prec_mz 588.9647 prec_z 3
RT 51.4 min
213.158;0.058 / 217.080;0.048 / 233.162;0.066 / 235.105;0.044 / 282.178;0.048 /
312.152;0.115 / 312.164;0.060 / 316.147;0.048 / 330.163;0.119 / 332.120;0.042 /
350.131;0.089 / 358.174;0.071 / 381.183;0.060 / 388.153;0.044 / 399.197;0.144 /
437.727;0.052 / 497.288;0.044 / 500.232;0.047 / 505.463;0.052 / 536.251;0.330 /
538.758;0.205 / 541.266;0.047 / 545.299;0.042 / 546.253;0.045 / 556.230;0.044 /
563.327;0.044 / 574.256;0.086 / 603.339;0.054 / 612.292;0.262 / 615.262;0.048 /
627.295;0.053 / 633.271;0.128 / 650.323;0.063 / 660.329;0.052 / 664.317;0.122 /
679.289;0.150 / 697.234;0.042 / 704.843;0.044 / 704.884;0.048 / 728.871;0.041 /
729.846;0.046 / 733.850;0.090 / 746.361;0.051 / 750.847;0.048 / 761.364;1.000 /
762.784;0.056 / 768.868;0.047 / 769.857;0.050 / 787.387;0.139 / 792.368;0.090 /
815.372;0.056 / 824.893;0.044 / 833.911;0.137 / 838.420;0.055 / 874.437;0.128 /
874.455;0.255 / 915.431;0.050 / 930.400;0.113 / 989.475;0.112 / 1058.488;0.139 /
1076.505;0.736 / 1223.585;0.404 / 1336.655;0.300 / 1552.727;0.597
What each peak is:
213.158 → b2
217.080 → internal SE
235.105 → internal FS
282.178 → b3-H2O
312.152 → internal ISE-H2O
316.147 → internal SDL
330.163 → internal ISE
332.120 → internal FSD-H2O
350.131 → internal FSD
381.183 → y6++
399.197 → y3
437.727 → y7++
500.232 → internal PQHH
536.251 → y4
538.758 → y9++
612.292 → y10++
615.262 → internal PQHHD
660.329 → y11-NH3++
664.317 → y5
761.364 → y6
824.893 → y14-NH3++
874.455 → y7
989.475 → y8
1058.488 → y9-H2O
1076.505 → y9
1223.585 → y10
1336.655 → y11
1552.727 → y13
Leading candidate: VISELFSDLPQHHDK
Chance of being right: 99%
Formula: C79H121N21O25
Calculated monoisotopic mass: 1763.8842 Da
Error: -6.8 ppm
Matched intensity: 69%
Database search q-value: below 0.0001
Protein match: Vitronectin a (vtna, A0A8C9YRG2)
Neutral mass: 1763.872 Da

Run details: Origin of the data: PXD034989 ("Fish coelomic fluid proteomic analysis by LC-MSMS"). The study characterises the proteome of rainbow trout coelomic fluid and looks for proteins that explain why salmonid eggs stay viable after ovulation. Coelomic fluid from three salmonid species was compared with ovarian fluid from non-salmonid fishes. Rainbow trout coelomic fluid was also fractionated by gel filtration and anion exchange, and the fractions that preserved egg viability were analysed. Digestion: trypsin. Which instrument? timsTOF Pro.